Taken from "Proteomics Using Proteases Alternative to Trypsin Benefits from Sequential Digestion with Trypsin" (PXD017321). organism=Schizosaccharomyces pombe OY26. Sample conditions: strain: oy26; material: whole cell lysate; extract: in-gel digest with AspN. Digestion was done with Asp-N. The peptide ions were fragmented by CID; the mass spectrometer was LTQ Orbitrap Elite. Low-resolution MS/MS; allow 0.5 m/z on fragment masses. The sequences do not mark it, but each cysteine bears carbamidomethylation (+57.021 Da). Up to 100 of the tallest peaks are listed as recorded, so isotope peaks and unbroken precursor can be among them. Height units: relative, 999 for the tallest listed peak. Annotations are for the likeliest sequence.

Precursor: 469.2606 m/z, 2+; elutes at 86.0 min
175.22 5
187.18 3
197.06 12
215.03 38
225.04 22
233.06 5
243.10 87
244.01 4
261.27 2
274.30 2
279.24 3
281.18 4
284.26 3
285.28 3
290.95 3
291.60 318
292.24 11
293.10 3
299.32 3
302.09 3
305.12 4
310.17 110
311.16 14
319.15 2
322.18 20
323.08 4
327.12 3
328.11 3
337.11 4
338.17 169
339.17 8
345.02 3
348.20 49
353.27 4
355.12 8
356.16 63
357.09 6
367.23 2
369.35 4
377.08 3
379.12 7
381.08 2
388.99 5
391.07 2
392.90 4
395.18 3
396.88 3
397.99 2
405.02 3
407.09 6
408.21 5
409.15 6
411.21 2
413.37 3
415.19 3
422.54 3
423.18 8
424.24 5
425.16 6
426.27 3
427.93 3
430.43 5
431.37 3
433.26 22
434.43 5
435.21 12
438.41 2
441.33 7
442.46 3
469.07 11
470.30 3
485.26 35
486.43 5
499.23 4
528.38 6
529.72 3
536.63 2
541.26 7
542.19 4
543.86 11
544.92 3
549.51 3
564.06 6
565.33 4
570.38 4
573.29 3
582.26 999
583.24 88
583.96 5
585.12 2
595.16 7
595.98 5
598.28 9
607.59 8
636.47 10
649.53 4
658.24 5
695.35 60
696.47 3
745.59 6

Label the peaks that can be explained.
485.26	y3
582.26	y4
291.60	y4^2
695.35	y5
348.20	y5^2
243.10	b2
356.16	b3
225.04	b2-H2O
338.17	b3-H2O
215.03	a2
357.09	b3 13C
486.43	y3 13C
583.24	y4 13C
696.47	y5 13C

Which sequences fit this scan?
ELIPYFR
Chance of being right: 0.99

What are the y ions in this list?
y3, y4 and y5.